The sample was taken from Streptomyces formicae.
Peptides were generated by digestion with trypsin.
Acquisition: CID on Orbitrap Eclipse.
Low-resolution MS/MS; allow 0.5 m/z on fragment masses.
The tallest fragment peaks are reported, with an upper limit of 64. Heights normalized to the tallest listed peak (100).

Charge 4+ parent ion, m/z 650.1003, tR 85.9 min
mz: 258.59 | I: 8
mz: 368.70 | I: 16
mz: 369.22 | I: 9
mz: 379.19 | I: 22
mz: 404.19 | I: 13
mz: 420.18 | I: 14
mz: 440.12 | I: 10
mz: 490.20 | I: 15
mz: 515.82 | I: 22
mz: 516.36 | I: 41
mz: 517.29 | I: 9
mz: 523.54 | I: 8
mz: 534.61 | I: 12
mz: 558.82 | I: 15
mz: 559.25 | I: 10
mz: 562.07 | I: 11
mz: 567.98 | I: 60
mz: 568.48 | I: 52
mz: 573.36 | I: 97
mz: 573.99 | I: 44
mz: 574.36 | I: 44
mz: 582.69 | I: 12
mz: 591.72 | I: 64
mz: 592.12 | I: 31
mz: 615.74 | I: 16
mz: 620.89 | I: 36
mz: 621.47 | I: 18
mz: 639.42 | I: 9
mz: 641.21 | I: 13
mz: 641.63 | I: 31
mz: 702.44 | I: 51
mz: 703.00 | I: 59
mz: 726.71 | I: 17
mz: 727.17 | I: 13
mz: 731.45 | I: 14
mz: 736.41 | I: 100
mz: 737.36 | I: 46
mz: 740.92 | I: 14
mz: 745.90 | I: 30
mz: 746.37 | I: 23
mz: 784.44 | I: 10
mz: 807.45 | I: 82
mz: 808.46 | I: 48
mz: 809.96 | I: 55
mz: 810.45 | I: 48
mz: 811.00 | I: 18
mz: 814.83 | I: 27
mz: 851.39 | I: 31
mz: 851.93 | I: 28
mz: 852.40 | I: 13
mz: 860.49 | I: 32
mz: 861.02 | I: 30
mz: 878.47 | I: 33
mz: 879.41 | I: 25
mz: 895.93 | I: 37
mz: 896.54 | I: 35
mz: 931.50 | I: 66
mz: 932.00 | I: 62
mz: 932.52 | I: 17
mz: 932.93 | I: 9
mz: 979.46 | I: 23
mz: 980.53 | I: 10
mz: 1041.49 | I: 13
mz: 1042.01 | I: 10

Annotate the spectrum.
* 379.19 = y3 +FGR
* 516.36 = y4 +H
* 573.36 = y5 +G
* 736.41 = y6 +Y
* 368.70 = y6²⁺
* 807.45 = y7 +A
* 878.47 = y8 +A
* 979.46 = y9 +T
* 784.44 = y14²⁺
* 420.18 = b1 +(tmtpro)-D
* 515.82 = b6²⁺
* 620.89 = b8²⁺ +PI
* 702.44 = b9²⁺ +Y
* 745.90 = b10²⁺ +S
* 809.96 = b11²⁺ +Q
* 895.93 = b13²⁺ +TA
* 931.50 = b14²⁺ +A
* 1041.49 = b16²⁺ +YG
* 860.49 = b12²⁺ or y8-H2O
* 517.29 = y4 iso1
* 737.36 = y6 iso1
* 808.46 = y7 iso1
* 980.53 = y9 iso1

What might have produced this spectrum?
(tmtpro)-DLDLLRPIYSQTAAYGHFGR (confident, 99%)

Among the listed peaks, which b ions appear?
b1, b6, b8, b9, b10, b11, b13, b14 and b16.

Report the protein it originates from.
S-adenosylmethionine synthase (metK, A0A291Q450), residues 361 to 380.

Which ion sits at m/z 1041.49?
The ion at m/z 1041.49 is b16²⁺, corresponding to the first 16 residues (DLDLLRPIYSQTAAYG), charge 2+.